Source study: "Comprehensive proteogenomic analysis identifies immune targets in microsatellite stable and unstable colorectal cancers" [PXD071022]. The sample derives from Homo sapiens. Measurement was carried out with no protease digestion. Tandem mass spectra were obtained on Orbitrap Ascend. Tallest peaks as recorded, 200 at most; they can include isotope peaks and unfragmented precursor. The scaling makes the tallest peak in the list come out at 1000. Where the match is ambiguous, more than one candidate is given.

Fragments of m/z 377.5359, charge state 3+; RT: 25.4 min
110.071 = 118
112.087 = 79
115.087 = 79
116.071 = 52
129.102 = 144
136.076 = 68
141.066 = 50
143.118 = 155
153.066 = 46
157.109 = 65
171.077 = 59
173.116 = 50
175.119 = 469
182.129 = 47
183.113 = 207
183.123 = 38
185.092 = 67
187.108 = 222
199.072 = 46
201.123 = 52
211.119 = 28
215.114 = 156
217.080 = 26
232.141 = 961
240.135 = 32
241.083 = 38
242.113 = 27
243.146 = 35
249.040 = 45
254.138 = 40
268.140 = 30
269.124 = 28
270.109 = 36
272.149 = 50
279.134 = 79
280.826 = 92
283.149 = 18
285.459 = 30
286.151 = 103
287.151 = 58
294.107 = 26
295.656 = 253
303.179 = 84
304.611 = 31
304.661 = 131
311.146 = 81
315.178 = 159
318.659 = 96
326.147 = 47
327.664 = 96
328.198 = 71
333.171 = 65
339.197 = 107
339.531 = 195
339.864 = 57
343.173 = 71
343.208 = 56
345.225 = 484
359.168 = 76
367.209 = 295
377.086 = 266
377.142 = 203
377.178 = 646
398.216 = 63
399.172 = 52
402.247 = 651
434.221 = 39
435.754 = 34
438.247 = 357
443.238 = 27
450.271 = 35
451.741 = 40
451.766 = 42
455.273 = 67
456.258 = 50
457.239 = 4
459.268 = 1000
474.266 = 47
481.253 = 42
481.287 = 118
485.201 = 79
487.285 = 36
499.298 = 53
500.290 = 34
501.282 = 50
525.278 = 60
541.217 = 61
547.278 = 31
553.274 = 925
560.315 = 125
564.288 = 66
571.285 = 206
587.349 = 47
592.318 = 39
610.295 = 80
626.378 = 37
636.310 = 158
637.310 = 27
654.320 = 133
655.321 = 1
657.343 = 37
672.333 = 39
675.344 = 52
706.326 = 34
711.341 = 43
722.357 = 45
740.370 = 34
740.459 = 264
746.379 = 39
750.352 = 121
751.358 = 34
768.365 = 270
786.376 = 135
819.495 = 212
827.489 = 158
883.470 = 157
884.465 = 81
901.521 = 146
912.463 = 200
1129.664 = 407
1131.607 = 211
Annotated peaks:
112.087	R-NH3 immonium
157.109	y1-H2O
173.116	y3++
175.119	y1
199.072	internal DT-H2O
201.123	a2
215.114	y2-NH3
217.080	internal DT
232.141	y2
272.149	y6-NH3++
327.664	b6-H2O++
328.198	y3-NH3
343.173	internal RAD
345.225	y3
367.209	b3-H2O
402.247	y4
438.247	b4-H2O
451.741	y9++
456.258	b4
459.268	y5
501.282	y10++
553.274	b5-H2O
560.315	y6
571.285	b5
654.320	b6-H2O
655.321	b6-H2O isotope
672.333	b6
675.344	y7
711.341	b7-H2O
746.379	y8
768.365	b8-H2O
786.376	b8
Proposed peptides:
* EVRADTGGLGR (prob. 0.99)
Elemental formula: C45H79N17O17; Precursor mass error: +1.7 ppm; Bond coverage: 10 of 10; Source protein: Retinoblastoma-like protein 2 (RBL2, Q08999); Species: Homo sapiens; Measured neutral mass: 1129.586 Da; Order taken from the database: none